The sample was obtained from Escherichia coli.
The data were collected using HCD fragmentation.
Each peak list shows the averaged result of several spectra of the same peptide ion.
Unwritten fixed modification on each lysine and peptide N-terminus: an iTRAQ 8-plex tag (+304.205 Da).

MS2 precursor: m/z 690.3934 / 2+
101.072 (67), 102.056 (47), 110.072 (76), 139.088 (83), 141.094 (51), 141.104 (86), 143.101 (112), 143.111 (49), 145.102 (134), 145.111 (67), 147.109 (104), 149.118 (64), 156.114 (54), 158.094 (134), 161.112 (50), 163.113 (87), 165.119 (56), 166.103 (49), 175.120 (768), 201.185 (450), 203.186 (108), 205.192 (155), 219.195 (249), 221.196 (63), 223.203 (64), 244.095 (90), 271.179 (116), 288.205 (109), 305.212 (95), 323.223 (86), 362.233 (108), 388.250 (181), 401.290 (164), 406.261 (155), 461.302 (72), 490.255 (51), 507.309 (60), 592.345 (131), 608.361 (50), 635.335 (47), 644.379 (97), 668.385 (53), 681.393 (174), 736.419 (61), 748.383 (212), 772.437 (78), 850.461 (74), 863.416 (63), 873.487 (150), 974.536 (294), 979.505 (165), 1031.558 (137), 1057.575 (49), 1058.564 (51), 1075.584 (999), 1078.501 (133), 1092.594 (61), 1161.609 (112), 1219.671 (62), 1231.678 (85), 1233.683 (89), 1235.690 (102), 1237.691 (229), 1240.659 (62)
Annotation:
y1 175.12
y2 288.21
y3 401.29
y5 644.38
y6 772.44
y7 873.49
y8 974.54
b1 406.26
b2 507.31
b3 608.36
b4 736.42
b5 850.46
b6 979.51
b7 1092.59
y1-NH3 158.09
y2-NH3 271.18
p-H2O²⁺ 681.39
NE internal 244.10
Q immonium 101.07
E immonium 102.06
whole tag 305.21
Rank 1: TTTQNEILR
Estimated confidence: high, 99%
Modifications: only the fixed ones | Molecular formula: C51[13C]7H102N17[15N]O20 | Theoretical neutral mass: 1378.7723 Da | Share of listed intensity explained: 36% | Bonds covered: 8 of 8 | Residues whose order the peaks leave open: none